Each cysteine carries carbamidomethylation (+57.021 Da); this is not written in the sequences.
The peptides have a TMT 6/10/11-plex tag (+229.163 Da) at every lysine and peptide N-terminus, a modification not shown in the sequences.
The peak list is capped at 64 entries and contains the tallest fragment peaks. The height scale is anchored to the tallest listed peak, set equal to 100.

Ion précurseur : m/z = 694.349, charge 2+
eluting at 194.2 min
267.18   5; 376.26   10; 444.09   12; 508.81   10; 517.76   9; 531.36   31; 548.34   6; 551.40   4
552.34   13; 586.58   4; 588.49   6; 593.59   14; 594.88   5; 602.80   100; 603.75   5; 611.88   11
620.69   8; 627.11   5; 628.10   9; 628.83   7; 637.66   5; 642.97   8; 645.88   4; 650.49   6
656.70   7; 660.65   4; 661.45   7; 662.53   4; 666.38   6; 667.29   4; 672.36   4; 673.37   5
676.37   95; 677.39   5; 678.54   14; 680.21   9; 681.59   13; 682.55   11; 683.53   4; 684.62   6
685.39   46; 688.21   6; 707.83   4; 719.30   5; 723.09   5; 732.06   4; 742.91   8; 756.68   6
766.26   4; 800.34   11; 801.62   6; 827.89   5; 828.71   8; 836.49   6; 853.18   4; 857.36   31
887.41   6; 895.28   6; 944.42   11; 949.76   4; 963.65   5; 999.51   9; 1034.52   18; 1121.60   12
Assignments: y2 = 267.18, y8 = 857.36, y9 = 944.42, b3 = 531.36, b6 = 800.34, b7 = 887.41, b8 = 1034.52, b9 = 1121.60
Peptide matches:
1. TLSPGDSFSTF - 99%
PTMs: only the fixed ones
Monoisotopic mass: 1386.6870 Da
Backbone bonds with an ion: 6 of 10
Protein's organism: Rattus norvegicus
Measured neutral mass: 1386.683 Da
Termini: one end was not made by the enzyme
Stretches of unproven order: T1-L2, P4-D6, T10-F11

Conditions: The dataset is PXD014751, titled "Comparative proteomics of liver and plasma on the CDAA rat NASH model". The sample was taken from Rattus norvegicus. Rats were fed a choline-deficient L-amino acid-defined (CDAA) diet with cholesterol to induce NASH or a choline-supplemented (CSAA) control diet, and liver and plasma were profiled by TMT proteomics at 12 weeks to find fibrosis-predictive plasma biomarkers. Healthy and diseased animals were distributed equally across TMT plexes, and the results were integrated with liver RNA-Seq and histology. Conditions of this sample: strain: Han Wistar (RjHan:WI); time: 12 weeks on diet; diet: CDAA and CSAA animals mixed in one TMT plex. Protein cleavage by trypsin. The instrument was Orbitrap Fusion Lumos, and the fragmentation method was CID. Fragment masses are of low resolution, good to about 0.5 m/z.